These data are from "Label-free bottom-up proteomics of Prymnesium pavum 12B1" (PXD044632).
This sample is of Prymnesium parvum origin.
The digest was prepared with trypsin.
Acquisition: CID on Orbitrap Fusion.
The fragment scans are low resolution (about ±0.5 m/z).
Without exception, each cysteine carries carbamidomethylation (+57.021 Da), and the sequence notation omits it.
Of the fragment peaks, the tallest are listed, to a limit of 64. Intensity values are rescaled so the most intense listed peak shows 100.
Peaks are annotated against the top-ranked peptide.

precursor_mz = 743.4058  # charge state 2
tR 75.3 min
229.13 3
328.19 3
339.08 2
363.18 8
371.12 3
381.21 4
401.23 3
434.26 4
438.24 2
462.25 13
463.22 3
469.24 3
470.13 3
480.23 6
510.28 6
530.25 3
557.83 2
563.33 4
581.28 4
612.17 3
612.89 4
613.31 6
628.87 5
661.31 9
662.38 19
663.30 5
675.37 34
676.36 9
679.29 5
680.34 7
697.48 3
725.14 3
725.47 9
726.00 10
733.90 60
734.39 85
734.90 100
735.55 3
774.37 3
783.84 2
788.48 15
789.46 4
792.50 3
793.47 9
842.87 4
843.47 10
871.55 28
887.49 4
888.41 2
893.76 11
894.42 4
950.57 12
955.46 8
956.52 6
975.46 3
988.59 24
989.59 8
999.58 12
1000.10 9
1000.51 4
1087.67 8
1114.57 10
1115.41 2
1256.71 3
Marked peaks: 401.23: y3 +ILR | 530.25: y4 +E | 661.31: y5 +M | 774.37: y6 +L | 871.55: y7 +P | 999.58: y8 +K | 1256.71: y11 +GAE | 628.87: y11(2+) | 469.24: b5-18 | 470.13: b5-17 | 734.90: precursor-18(2+)
Candidates:
1. QTGAEKPLMEILR, probability 0.99
Monoisotopic mass: 1484.8021 Da | Precursor error: -3.4 ppm | Backbone bonds with an ion: 7 of 12 | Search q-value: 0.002 | Protein: Uncharacterized protein (AB1Y20_005533, A0AB34J6U4) | Organism: Prymnesium parvum | Residues whose order the peaks leave open: Q1-T2, G3-E5, I11-R13